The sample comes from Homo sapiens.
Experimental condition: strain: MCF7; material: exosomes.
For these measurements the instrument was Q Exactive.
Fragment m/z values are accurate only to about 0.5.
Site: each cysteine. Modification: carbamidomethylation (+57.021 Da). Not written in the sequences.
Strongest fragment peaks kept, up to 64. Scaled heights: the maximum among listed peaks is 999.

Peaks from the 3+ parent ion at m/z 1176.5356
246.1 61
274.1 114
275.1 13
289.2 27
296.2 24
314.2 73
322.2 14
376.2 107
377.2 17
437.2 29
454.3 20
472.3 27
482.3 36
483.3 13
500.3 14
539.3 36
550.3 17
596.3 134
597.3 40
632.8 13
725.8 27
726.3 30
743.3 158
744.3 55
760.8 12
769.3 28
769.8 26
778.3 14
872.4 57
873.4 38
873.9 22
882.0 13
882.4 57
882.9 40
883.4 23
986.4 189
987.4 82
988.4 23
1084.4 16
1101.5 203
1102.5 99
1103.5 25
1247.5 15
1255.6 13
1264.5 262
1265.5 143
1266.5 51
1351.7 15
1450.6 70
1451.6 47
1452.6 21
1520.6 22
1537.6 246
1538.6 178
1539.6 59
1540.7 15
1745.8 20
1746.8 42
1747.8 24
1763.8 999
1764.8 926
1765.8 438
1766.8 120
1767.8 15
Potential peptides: unidentified
Observed mass: 3526.585 Da